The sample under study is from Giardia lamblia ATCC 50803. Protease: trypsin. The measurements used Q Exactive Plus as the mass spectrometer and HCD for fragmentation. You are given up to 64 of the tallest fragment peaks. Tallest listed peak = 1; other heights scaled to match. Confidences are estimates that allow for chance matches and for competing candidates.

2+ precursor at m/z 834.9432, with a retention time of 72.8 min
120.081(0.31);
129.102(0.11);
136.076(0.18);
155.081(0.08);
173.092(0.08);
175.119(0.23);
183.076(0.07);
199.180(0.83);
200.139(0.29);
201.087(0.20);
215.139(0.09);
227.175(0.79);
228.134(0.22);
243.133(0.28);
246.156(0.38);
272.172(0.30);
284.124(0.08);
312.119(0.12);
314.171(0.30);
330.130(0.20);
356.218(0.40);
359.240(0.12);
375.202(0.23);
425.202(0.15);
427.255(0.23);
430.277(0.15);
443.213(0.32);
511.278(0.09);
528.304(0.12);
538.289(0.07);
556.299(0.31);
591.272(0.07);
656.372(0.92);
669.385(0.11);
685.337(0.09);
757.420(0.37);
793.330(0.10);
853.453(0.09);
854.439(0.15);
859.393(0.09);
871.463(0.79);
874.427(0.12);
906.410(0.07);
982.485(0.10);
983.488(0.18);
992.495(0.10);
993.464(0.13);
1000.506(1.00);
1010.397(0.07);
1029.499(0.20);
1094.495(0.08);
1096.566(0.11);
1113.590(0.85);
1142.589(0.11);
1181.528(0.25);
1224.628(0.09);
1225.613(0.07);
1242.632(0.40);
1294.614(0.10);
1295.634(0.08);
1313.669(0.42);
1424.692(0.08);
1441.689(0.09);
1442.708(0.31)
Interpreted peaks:
175.119 → y1
246.156 → y2
359.240 → y3
430.277 → y4
656.372 → y6
757.420 → y7
871.463 → y8
1000.506 → y9
1113.590 → y10
1242.632 → y11
1313.669 → y12
1442.708 → y13
227.175 → b2
356.218 → b3
427.255 → b4
556.299 → b5
669.385 → b6
853.453 → y8-H2O
854.439 → y8-NH3
983.488 → y9-NH3
1096.566 → y10-NH3
1224.628 → y11-H2O
1225.613 → y11-NH3
1424.692 → y13-H2O
538.289 → b5-H2O
199.180 → a2
528.304 → a5
173.092 → internal-EA-CO
183.076 → internal-EA-H2O
201.087 → internal-EA
215.139 → internal-LE-CO
243.133 → internal-LE
312.119 → internal-EAE-H2O
314.171 → internal-LEA
330.130 → internal-EAE
443.213 → internal-LEAE
Call: LLEAELENTPEAIAR
Confidence in the match: confident
Explained intensity: 74%
Protein: ATP/GTP binding protein (GL50803_0010370, A8B588)
Neutral mass: 1667.872 Da